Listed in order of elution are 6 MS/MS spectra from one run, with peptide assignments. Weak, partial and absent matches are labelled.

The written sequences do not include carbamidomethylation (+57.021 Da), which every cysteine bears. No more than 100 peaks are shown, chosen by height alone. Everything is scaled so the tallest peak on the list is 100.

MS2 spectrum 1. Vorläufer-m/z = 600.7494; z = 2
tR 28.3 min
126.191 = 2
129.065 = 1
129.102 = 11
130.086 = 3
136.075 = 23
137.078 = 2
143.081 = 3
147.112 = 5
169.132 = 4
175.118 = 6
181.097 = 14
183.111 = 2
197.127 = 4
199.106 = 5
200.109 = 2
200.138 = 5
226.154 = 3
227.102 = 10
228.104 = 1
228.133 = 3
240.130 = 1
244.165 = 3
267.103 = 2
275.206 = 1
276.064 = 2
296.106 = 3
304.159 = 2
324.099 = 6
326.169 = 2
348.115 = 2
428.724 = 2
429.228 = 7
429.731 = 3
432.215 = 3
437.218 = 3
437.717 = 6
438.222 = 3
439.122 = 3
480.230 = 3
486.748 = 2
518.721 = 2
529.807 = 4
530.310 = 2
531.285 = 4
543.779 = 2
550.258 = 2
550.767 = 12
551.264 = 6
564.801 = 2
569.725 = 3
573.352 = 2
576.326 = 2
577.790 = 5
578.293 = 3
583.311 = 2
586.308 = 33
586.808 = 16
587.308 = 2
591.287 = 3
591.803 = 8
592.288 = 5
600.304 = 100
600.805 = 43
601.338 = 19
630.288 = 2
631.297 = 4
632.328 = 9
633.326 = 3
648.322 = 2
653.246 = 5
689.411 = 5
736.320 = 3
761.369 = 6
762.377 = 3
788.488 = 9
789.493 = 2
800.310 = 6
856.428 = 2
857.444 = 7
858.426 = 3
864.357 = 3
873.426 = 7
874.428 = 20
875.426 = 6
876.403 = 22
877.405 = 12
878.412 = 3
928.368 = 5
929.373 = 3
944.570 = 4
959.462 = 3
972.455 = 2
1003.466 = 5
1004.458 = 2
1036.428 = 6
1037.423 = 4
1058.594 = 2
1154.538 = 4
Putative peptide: YCDETVQER picked at isotope +1, probability 0.99
Labelled peaks: {"175.118": "y1", "304.159": "y2", "432.215": "y3", "531.285": "y4", "632.328": "y5", "761.369": "y6", "876.403": "y7", "1036.428": "y8", "518.721": "y8 2+", "324.099": "b2", "439.122": "b3", "296.106": "a2", "136.075": "immonium Y", "137.078": "immonium Y iso1", "633.326": "y5 iso1", "762.377": "y6 iso1", "877.405": "y7 iso1", "878.412": "y7 iso2", "1037.423": "y8 iso1"}

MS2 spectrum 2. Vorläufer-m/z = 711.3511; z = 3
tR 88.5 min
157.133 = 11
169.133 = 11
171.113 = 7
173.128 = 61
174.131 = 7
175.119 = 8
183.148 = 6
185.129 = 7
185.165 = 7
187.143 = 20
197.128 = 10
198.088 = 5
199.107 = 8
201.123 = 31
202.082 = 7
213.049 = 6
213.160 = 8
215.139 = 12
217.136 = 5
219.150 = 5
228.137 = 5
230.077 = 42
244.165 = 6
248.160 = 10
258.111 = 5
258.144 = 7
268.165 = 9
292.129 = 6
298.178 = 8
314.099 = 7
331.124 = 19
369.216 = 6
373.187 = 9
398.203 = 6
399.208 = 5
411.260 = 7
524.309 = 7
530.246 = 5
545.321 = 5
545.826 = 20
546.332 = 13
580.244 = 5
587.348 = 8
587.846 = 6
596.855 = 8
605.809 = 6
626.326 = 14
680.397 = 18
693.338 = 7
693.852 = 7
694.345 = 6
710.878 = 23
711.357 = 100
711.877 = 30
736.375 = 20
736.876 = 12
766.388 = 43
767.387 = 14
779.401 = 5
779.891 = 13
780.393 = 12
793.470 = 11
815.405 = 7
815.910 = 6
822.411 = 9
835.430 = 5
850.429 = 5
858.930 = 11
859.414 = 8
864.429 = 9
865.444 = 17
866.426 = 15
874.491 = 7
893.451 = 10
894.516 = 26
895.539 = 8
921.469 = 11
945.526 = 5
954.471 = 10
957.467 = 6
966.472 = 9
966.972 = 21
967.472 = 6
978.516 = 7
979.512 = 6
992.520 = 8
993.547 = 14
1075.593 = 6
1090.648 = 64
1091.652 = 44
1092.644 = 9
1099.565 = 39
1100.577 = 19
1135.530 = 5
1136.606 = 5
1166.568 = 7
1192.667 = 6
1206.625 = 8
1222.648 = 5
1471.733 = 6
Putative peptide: SLGSASASPFQPHVPYSPFR, probability 0.99
Labelled peaks: {"175.119": "y1", "766.388": "y6", "1099.565": "y9", "1471.733": "y12", "736.375": "y12 2+", "779.891": "y13 2+", "815.405": "y14 2+", "858.930": "y15 2+", "966.472": "y18 2+", "201.123": "b2", "258.144": "b3", "957.467": "y18-H2O 2+", "398.203": "b5-H2O", "173.128": "a2", "711.357": "precursor 3+", "373.187": "internal-PFQ", "174.131": "a2 iso1", "736.876": "y12 2+ iso1", "767.387": "y6 iso1", "780.393": "y13 2+ iso1", "815.910": "y14 2+ iso1", "1100.577": "y9 iso1"}

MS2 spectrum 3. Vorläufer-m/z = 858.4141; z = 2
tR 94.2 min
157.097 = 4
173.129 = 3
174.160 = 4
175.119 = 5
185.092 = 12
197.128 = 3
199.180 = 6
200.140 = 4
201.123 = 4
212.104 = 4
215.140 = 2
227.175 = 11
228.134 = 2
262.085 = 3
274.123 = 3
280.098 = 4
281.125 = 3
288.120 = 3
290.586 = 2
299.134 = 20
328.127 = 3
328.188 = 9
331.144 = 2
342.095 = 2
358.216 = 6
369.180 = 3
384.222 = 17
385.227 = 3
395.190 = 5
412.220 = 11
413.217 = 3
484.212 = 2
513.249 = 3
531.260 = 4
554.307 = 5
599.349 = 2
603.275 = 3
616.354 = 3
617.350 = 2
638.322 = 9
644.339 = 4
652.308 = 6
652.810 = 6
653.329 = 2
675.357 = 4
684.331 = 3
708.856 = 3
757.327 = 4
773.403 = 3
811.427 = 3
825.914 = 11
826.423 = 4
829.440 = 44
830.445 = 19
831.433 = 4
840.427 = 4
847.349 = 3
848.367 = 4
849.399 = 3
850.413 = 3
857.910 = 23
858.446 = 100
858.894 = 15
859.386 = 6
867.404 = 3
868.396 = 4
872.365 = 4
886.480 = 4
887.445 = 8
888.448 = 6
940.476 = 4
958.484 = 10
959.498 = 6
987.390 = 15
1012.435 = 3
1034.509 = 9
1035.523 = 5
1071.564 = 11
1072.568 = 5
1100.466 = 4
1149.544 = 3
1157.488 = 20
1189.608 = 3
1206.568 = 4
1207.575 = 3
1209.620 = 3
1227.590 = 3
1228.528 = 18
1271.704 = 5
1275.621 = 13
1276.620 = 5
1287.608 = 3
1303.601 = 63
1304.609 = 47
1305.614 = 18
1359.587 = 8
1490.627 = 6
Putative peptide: SPNIPGDFPDCLAGVR picked at isotope +1, probability 0.99
Labelled peaks: {"175.119": "y1", "675.357": "y6", "887.445": "y8", "1034.509": "y9", "1149.544": "y10", "1206.568": "y11", "1303.601": "y12", "652.308": "y12 2+", "708.856": "y13 2+", "185.092": "b2", "299.134": "b3", "412.220": "b4", "281.125": "b3-H2O", "395.190": "b4-NH3", "157.097": "a2", "384.222": "a4", "849.399": "precursor-NH3 2+", "857.910": "precursor 2+", "228.134": "internal-AGV", "385.227": "a4 iso1", "652.810": "y12 2+ iso1", "888.448": "y8 iso1", "1207.575": "y11 iso1", "1304.609": "y12 iso1", "1305.614": "y12 iso2"}

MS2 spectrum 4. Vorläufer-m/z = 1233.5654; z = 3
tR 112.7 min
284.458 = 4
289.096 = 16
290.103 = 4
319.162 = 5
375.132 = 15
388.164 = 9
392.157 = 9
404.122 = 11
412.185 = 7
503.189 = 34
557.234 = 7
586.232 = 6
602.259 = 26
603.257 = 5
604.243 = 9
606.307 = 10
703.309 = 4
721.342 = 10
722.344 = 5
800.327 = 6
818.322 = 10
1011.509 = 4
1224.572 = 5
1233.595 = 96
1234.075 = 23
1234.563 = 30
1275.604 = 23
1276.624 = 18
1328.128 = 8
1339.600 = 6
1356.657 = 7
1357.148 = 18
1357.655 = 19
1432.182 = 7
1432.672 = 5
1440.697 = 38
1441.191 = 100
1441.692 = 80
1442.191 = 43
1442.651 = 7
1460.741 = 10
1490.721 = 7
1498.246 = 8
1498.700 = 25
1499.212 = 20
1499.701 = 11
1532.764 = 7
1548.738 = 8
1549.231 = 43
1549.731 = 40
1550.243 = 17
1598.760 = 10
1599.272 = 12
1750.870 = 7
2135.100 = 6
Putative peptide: VDCQVTDPAGN[Deamidated]EYDLSALSMAGKPWTAVDTSVDGK, probability 0.35
Labelled peaks: {"319.162": "y3", "606.307": "y6", "721.342": "y7", "1275.604": "y12", "1460.741": "y14", "1357.148": "y26 2+", "1441.191": "y28 2+", "1498.700": "y29 2+", "1549.231": "y30 2+", "1598.760": "y31 2+", "375.132": "b3", "503.189": "b4", "602.259": "b5", "703.309": "b6", "818.322": "b7", "1432.182": "y28-H2O 2+", "800.327": "b7-H2O", "289.096": "internal-CQ", "388.164": "internal-CQV", "404.122": "internal-DCQ", "290.103": "internal-CQ iso1", "722.344": "y7 iso1", "1357.655": "y26 2+ iso1", "1432.672": "y28-H2O 2+ iso1", "1441.692": "y28 2+ iso1", "1442.191": "y28 2+ iso2", "1499.212": "y29 2+ iso1", "1499.701": "y29 2+ iso2", "1549.731": "y30 2+ iso1", "1550.243": "y30 2+ iso2", "1599.272": "y31 2+ iso1"}

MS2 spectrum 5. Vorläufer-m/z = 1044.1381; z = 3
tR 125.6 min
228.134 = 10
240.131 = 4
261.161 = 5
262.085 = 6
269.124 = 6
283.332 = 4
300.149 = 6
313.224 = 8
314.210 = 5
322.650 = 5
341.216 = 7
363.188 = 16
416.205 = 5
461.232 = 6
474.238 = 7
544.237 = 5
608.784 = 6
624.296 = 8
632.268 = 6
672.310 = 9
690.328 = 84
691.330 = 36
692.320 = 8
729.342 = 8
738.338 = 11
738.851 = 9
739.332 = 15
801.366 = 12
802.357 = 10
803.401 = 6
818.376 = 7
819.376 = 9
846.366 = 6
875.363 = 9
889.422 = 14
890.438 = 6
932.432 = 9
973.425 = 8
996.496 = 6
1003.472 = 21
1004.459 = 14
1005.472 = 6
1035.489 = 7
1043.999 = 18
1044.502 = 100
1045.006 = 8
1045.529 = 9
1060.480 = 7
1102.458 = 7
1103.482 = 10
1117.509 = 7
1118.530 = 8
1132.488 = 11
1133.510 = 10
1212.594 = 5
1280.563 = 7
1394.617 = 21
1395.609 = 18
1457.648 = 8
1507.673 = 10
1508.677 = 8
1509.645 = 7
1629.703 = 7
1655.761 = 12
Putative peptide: VLTCTDLEQGPNFFLDFEN[Deamidated]AQPTESEK, probability 0.60; or VLTCTDLEQGPN[Deamidated]FFLDFENAQPTESEK, probability 0.15; or VLTCTDLEQGPNFFLDFENAQPTESEK picked at isotope +1, probability 0.10
Labelled peaks under the best match: {"363.188": "y3", "690.328": "y6", "818.376": "y7", "889.422": "y8", "1004.459": "y9", "1133.510": "y10", "1280.563": "y11", "1655.761": "y14", "973.425": "y25 3+", "314.210": "b3", "474.238": "b4", "803.401": "b7", "932.432": "b8", "1060.480": "b9", "1117.509": "b10", "801.366": "y7-NH3", "632.268": "y11-NH3 2+", "819.376": "y14-H2O 2+", "1507.673": "y26-NH3 2+", "672.310": "b6-H2O", "1457.648": "b13-H2O", "261.161": "internal-FL", "262.085": "internal-TC", "269.124": "internal-GPN", "691.330": "y6 iso1", "1005.472": "y9 iso1"}

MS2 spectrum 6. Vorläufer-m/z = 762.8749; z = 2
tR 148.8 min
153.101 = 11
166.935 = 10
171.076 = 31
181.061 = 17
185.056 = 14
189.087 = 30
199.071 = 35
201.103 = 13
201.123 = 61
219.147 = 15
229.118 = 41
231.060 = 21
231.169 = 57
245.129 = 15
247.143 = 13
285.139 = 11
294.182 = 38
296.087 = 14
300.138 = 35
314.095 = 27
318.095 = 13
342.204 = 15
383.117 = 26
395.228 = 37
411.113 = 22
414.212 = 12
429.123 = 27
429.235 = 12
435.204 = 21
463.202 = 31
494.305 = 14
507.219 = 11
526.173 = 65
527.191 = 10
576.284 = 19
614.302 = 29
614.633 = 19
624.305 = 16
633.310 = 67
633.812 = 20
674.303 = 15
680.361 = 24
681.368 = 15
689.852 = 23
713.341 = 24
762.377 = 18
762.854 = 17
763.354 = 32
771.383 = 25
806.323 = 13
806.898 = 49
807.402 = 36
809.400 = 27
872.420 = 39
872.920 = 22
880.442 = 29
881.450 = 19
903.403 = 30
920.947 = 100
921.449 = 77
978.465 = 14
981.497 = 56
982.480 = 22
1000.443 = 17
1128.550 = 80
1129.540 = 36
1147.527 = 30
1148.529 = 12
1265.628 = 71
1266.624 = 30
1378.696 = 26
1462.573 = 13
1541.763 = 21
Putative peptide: DLLSETEDPFFVL, probability 0.85
Labelled peaks: {"231.169": "y2", "229.118": "b2", "342.204": "b3", "429.235": "b4", "903.403": "b8", "1000.443": "b9", "1147.527": "b10", "201.123": "a2", "1148.529": "b10 iso1"}

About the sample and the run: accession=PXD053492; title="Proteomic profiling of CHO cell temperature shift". Sample: Cricetulus griseus. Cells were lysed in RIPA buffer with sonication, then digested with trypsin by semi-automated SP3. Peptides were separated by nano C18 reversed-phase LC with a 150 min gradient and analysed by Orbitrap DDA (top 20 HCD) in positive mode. Experimental condition: strain: CHO-K1 (monoclonal antibody producing); material: cells; medium: SFM-II; treatment: temperature shift to 31 °C. Proteins were proteolysed with trypsin. Instrument used: Orbitrap Eclipse. Fragmentation used: HCD.